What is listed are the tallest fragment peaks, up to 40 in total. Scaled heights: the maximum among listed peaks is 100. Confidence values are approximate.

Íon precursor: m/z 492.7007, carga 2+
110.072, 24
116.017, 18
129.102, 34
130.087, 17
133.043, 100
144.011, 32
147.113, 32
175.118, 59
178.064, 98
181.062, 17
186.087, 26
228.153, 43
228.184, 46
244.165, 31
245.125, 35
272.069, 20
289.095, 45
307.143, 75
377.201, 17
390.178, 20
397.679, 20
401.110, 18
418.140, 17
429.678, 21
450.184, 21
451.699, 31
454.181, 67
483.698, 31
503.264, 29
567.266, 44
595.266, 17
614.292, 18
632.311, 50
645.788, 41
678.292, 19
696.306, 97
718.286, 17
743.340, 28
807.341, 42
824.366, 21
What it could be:
#1 C(cam)QELM(ox)C(cam)K (confidence 0.99)
Molecular formula: C37H65N11O14S3; Monoisotopic mass: 983.3875 Da; Share of listed intensity explained: 54%; Order not fixed by the main ion series: none
Annotation:
a1 133.043
y5 696.306
y2 307.143
y3 454.181
y5-64 632.311
b2 289.095
y4 567.266
y6-17 807.341
y1-18 129.102
y1 147.113
precursor-18^2 483.698
y4-64 503.264
y6 824.366
y3-64 390.178
b2-17 272.069
y5-18 678.292
b3-17 401.110
b3 418.140
y1-17 130.087

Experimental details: The sample was sourced from Equus caballus. Digested with trypsin. Tandem mass spectra were obtained on Q Exactive HF by means of HCD fragmentation.